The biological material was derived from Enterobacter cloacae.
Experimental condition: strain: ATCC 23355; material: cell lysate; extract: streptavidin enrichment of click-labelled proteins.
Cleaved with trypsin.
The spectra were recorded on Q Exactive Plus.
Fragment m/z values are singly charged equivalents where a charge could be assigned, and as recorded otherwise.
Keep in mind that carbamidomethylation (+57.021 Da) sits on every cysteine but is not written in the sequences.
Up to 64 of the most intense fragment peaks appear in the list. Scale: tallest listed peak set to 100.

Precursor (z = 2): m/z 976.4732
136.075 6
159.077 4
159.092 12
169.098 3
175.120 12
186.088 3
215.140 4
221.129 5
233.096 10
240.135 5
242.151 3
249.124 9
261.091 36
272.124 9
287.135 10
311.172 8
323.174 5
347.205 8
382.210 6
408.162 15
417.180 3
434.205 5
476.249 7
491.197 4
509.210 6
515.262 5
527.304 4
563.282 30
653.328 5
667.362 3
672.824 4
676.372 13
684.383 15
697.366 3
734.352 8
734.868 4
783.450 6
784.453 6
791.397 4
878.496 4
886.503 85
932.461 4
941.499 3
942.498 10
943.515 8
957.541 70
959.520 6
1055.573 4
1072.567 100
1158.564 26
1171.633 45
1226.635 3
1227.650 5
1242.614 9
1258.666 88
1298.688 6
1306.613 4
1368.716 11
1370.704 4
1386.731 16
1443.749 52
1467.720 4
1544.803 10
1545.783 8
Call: MEFTGQSVDAPLLSETAR (near certain)
Modifications: none; Chemical formula: C83H134N22O30S; Monoisotopic mass: 1950.9357 Da; Mass error: -2.0 ppm; Intensity explained: 74%; Cleavages seen: 14 of 17; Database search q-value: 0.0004; Order not shown by the fragments: M1-E2, P11-L12, T16-A17
Peak assignments: 175.12 (y1), 347.21 (y3), 476.25 (y4), 563.28 (y5), 676.37 (y6), 886.50 (y8), 957.54 (y9), 1072.57 (y10), 1171.63 (y11), 1258.67 (y12), 1386.73 (y13), 1443.75 (y14), 1544.80 (y15), 261.09 (b2), 408.16 (b3), 509.21 (b4), 1368.72 (y13-H2O), 491.20 (b4-H2O), 233.10 (a2), 159.08 (internal-TG), 169.10 (internal-AP), 186.09 (internal-GQ), 221.13 (internal-FT-CO), 249.12 (internal-FT), 287.14 (internal-TGQ), 434.21 (internal-FTGQ)